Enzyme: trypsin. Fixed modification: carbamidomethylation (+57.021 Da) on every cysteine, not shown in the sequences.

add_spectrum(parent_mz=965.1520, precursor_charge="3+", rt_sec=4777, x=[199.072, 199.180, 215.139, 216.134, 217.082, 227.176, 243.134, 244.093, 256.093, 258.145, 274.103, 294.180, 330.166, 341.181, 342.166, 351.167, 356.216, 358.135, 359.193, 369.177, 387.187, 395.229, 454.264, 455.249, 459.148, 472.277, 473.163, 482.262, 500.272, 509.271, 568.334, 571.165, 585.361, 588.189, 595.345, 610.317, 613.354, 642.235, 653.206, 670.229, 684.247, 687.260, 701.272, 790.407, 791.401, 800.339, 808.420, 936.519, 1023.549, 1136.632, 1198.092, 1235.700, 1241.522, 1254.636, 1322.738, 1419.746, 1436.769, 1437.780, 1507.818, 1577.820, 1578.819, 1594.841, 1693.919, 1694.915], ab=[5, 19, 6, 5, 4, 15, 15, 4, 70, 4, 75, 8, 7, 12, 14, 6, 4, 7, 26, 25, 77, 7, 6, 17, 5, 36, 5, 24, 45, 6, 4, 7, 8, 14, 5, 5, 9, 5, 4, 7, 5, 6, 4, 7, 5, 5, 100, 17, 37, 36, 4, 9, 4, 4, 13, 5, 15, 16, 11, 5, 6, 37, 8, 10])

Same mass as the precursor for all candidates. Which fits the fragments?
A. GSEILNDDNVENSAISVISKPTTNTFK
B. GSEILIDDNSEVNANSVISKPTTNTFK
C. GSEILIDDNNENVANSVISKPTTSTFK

Pick B, GSEILIDDNSEVNANSVISKPTTNTFK. Matched b and y ions by option: 13 for A, 16 for B and 9 for C.

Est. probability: 0.99
Fragment ions:
199.07: int. SE-H2O
199.18: int. IL-CO
215.14: int. EI-CO
216.13: int. SK
217.08: int. SE
227.18: int. IL
243.13: int. EI
256.09: b3-H2O
274.10: b3
294.18: y2
330.17: int. SEI
356.22: int. EIL
359.19: a4
369.18: b4-H2O
387.19: b4
395.23: y3
472.28: a5
482.26: b5-H2O
500.27: b5
509.27: y4
585.36: a6
595.35: b6-H2O
610.32: y5
613.35: b6
790.41: y7-H2O
791.40: y7-NH3
808.42: y7
936.52: y8
1023.55: y9
1136.63: y10
1235.70: y11
1322.74: y12
1419.75: y13-NH3
1436.77: y13
1437.78: y13 isotope
1507.82: y14